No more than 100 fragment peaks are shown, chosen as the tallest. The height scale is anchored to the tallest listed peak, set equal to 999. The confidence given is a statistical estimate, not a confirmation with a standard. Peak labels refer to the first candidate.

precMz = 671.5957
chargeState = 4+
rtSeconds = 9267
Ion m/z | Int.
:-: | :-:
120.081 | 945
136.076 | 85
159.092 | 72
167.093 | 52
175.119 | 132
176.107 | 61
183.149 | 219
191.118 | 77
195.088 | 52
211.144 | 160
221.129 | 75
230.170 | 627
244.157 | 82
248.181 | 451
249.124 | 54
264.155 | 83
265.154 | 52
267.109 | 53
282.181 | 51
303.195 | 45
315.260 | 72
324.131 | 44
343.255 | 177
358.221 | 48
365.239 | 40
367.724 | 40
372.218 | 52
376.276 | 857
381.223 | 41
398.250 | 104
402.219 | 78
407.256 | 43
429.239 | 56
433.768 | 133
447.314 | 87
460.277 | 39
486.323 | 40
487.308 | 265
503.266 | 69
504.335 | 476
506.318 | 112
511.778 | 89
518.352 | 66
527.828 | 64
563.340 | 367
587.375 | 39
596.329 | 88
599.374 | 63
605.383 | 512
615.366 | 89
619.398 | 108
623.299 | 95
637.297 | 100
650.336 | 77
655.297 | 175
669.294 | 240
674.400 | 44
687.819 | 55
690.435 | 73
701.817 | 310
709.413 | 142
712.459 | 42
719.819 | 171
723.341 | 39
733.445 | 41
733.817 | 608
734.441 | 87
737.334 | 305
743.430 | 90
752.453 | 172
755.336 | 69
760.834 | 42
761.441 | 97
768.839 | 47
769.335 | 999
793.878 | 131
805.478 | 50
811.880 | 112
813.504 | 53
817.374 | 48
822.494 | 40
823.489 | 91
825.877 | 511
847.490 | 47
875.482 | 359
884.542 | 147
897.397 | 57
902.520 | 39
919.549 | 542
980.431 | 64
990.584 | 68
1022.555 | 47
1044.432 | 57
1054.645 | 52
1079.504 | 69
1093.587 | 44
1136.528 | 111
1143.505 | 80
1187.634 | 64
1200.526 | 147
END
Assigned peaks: 376.276 (y1), 504.335 (y2), 605.383 (y3), 303.195 (y3²⁺), 752.453 (y4), 823.489 (y5), 596.329 (y14³⁺), 402.219 (b2), 503.266 (b3), 650.336 (b4), 897.397 (b6), 1044.432 (b7), 1143.505 (b8), 1200.526 (b9), 669.294 (b10²⁺), 733.817 (b11²⁺), 769.335 (b12²⁺), 825.877 (b13²⁺), 486.323 (y2-H2O), 487.308 (y2-NH3), 244.157 (y2-NH3²⁺), 587.375 (y3-H2O), 734.441 (y4-H2O), 367.724 (y4-H2O²⁺), 805.478 (y5-H2O), 919.549 (y6-NH3), 460.277 (y6-NH3²⁺), 980.431 (b7-CH4SO), 1079.504 (b8-CH4SO), 1136.528 (b9-CH4SO), 167.093 (int. GH-CO), 183.149 (int. LP-CO), 195.088 (int. GH), 211.144 (int. LP), 221.129 (int. TF-CO), 249.124 (int. TF), 267.109 (int. HE), 282.181 (int. ALP), 324.131 (int. GHE), 120.081 (imm. F), 230.170 (tag ion)
Suggested sequence: (+229.16)-GDTFSC(+57.02)M(+15.99)VGHEALPLAFTQK(+229.16) (confidence 99%)
Modifications: a TMT 6/10/11-plex tag on the N-terminus, carbamidomethylation on C6, oxidation on M7 and a TMT 6/10/11-plex tag on K20 | Calculated mass: 2682.3551 Da | Backbone bonds with an ion: 16 of 19 | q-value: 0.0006 | Protein match: Immunoglobulin heavy constant alpha 1 (IGHA1, P01876) | Position in protein: 308-327 | Taxon: Homo sapiens | Order taken from the database: G1-D2, S5-C6, P14-L15

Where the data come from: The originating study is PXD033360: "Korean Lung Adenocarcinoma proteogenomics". Species sampled: Homo sapiens. Sample conditions: material: lung tissue; clinical group: never-smoker lung adenocarcinoma without EGFR or ALK alteration; extract: tryptic peptides, high-pH reversed-phase fraction, global proteome; fraction: 23. enzyme=trypsin. The mass spectrometer used was Q Exactive, with HCD as the fragmentation method.